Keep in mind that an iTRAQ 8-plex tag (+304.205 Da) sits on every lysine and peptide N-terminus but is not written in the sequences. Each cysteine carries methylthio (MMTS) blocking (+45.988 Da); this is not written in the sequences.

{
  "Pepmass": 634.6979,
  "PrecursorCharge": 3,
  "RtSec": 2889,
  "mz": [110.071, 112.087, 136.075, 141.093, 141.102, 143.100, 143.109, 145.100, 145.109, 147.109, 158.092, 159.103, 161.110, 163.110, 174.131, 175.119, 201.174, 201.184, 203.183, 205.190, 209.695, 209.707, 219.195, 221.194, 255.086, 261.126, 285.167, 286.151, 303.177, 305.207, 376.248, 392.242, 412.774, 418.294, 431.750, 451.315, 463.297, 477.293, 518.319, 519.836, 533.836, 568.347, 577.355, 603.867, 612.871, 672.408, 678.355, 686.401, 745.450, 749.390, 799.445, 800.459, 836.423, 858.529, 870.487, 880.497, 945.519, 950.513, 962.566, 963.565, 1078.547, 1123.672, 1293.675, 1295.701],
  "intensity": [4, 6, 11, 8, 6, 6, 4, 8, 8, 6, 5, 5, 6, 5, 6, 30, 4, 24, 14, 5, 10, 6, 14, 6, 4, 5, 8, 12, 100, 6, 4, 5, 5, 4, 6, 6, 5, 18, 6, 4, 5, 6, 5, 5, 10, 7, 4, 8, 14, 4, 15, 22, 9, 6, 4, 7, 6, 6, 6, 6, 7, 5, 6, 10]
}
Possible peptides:
1) SKEISAFLDQR [near certain]
Modified residues: only the fixed ones; Elemental formula: C70[13C]14H140N22[15N]2O25; Intensity explained: 47%; Backbone bonds with an ion: 9 of 10; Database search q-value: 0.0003; Protein: Elongation factor Ts, mitochondrial (EFTS, A0A9R1KYH3); Protein's organism: Triticum aestivum; Neutral mass: 1901.072 Da; Stretches of unproven order: L8-D9
Fragment ions: 303.177: y2; 175.119: y1; 800.459: b9^2; 477.293: b3^2; 286.151: y2-NH3; 612.871: b6^2; 836.423: y7; 285.167: y2-H2O; 686.401: b7^2; 1078.547: y9; 568.347: b5-H2O^2; 112.087: imm(R-NH3); 533.836: b4^2; 392.242: b1; 158.092: y1-NH3; 412.774: b2^2; 603.867: b6-H2O^2; 577.355: b5^2; 678.355: y5; 749.390: y6

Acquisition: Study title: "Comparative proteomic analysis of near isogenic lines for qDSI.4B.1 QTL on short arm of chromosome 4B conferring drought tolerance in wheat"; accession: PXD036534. Organism: Triticum aestivum. Recorded for this sample: strain: near-isogenic line pair qDSI.4B.1-8; material: flag leaf; time: 7 days after anthesis; fraction: 8. Peptides were generated by digestion with trypsin. The mass spectrometer used for acquisition was Q Exactive HF.